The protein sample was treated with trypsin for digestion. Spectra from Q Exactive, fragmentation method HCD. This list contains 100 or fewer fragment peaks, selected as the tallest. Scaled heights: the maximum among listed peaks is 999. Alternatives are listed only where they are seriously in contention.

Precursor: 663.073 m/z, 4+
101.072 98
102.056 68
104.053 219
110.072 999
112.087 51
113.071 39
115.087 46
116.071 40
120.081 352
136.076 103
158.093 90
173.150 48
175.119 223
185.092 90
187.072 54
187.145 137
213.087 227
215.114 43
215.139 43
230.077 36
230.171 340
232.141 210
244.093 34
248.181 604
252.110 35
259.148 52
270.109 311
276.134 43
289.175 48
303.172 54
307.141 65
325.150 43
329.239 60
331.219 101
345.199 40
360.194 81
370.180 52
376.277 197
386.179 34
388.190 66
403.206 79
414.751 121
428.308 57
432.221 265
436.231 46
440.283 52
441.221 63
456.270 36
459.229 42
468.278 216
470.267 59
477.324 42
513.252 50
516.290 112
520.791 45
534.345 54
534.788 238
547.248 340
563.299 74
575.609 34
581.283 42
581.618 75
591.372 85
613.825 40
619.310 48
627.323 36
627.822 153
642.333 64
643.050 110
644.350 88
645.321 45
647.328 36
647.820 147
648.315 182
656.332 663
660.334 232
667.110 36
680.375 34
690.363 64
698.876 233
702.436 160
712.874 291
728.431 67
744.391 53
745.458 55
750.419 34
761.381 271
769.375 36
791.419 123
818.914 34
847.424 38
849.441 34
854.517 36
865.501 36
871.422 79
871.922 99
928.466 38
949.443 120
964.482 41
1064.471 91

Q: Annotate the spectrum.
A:
175.119 → y1 +R
232.141 → y2 +G
432.221 → y4 +AE
547.248 → y5 +D
660.334 → y6 +L
761.381 → y7 +T
949.443 → y9 +GM
1064.471 → y10 +D
329.239 → b1 +[+229.1629]-V
428.308 → b2 +V
591.372 → b3 +Y
728.431 → b4 +H
158.093 → y1-NH3
215.114 → y2-NH3
244.093 → int. GEG
270.109 → int. PDG
101.072 → Q immonium
102.056 → E immonium
104.053 → M immonium
110.072 → H immonium
112.087 → R-NH3 immonium
136.076 → Y immonium
230.171 → whole tag

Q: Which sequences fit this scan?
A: {"[+229.1629]-VVYHM[+15.9949]QEGEGIPDGMTLDAEGR": "90%"}

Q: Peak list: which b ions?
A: b1, b2, b3 and b4.

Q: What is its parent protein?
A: Regucalcin (RGN, A0A669EV85), residues 190 to 211.

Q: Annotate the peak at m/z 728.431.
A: At m/z 728.431 the ion is b4, which denotes the first 4 residues (VVYH), charge 1+.

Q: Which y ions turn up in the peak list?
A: y1, y2, y4, y5, y6, y7, y9 and y10.